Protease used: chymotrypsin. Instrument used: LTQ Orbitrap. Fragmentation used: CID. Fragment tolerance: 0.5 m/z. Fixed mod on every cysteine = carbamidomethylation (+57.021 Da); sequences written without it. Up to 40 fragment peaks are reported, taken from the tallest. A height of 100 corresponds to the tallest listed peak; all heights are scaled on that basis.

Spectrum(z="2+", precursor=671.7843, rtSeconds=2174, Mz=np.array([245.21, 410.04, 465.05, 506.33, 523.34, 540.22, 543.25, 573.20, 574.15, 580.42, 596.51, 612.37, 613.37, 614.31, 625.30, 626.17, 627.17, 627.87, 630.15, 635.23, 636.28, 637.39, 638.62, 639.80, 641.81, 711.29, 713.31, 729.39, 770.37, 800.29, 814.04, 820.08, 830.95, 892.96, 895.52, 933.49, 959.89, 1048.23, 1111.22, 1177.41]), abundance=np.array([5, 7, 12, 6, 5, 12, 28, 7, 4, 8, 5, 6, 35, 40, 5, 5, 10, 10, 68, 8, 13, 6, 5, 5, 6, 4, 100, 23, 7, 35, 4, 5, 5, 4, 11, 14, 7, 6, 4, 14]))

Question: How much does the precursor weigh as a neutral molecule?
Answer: 1341.554 Da, from (m/z − 1.00728) × 2.

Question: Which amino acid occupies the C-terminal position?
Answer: The residue is phenylalanine (F).

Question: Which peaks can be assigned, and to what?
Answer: y3 at 410.04 | b5 at 543.25 | y4 at 573.20 | b6 at 614.31 | y5 at 630.15 | y6-H2O at 711.29 | b7 at 713.31 | y6 at 729.39 | b8 at 770.37 | y7 at 800.29 | y8-H2O at 895.52 | b9 at 933.49 | b10 at 1048.23 | b11 at 1177.41

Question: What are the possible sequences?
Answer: CDPGLAVGYDEF
Probability: 0.99

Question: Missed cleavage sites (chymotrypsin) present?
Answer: After L5 and Y9; 2 in total.

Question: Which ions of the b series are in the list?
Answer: b5, b6, b7, b8, b9, b10 and b11.

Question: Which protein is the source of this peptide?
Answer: Thrombospondin-1 (THBS1, P07996), residues 992 to 1003.